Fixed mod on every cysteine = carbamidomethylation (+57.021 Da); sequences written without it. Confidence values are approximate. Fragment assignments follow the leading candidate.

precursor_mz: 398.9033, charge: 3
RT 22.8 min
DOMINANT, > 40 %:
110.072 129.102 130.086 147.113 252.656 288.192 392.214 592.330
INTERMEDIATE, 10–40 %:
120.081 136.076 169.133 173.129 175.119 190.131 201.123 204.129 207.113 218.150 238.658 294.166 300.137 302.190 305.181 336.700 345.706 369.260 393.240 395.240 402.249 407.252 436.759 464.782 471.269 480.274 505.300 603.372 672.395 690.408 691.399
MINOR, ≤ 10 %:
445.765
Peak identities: 147.113 (y1 +K); 218.150 (y2 +A); 305.181 (y3 +S); 392.214 (y4 +S); 505.300 (y5 +L); 592.330 (y6 +S); 691.399 (y7 +V); 294.166 (b2 +HR); 407.252 (b3 +L); 204.129 (b3^2+); 252.656 (b4^2+ +P); 603.372 (b5 +V); 302.190 (b5^2+); 690.408 (b6 +S); 345.706 (b6^2+); 402.249 (b7^2+ +L); 445.765 (b8^2+ +S); 129.102 (y1-18); 130.086 (y1-17); 201.123 (y2-17); 672.395 (b6-18); 336.700 (b6-18^2+); 393.240 (b7-18^2+); 436.759 (b8-18^2+); 480.274 (b9-18^2+); 110.072 (H immonium)
Shortlist:
- HRLPVSLSSAK (prob. 0.99)
Mods: none
Chemical formula: C52H91N17O15
Monoisotopic mass: 1193.6881 Da
Error: +0.0 ppm
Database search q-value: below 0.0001
Taxon: Homo sapiens
Neutral mass: 1193.688 Da
Order not fixed by the main ion series: H1-R2

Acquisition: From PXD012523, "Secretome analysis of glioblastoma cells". Species of origin: Homo sapiens. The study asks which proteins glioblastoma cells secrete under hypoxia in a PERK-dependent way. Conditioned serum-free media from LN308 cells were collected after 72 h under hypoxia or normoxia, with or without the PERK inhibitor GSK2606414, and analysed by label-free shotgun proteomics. Proteolysis was carried out with trypsin. The measurements used Q Exactive as the mass spectrometer and HCD for fragmentation.